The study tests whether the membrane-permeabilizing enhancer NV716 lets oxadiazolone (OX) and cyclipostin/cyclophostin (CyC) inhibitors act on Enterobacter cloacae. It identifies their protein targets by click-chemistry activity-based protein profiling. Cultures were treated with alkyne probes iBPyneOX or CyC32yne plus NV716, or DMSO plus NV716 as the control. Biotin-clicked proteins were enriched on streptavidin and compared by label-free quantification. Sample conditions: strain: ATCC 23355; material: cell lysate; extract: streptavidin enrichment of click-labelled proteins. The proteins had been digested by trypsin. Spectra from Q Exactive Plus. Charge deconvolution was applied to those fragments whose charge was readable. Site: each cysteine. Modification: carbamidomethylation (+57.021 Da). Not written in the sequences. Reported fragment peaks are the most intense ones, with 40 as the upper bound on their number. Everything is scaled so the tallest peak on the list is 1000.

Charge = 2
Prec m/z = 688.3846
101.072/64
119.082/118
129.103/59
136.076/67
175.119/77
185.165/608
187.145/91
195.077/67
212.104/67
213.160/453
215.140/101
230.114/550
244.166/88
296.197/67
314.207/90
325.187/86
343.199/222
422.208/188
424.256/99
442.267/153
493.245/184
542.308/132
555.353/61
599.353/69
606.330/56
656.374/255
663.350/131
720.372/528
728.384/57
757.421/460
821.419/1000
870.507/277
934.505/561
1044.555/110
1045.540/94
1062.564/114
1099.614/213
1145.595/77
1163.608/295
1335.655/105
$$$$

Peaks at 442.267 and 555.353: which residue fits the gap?
The match is leucine or isoleucine (L/I): gap 113.086, residue mass 113.084.

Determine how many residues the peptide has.
A total of 14 residues.

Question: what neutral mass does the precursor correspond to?
The expression (m/z − 1.00728) × 2 evaluates to 1374.755 Da.

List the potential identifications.
VITQLTGGLAGM(+15.99)AK
Certainty: 99%

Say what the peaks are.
{"y9": 821.419, "a2": 185.165, "y10": 934.505, "int TQ": 230.114, "y8": 720.372, "y9-CH4SO": 757.421, "b2": 213.160, "y12": 1163.608, "y10-CH4SO": 870.507, "y8-CH4SO": 656.374, "int ITQ": 343.199, "y12-CH4SO": 1099.614, "y4": 422.208, "y5": 493.245, "b4": 442.267, "y7": 663.350, "y11": 1062.564, "y11-H2O": 1044.555, "int IT": 215.140, "b4-H2O": 424.256, "y11-NH3": 1045.540, "int IT-CO": 187.145, "b3": 314.207, "int ITQ-H2O": 325.187, "y12-H2O": 1145.595, "y7-CH4SO": 599.353, "int TQ-H2O": 212.104, "b3-H2O": 296.197, "imm Q": 101.072, "b5": 555.353, "y1-H2O": 129.103, "y6": 606.330}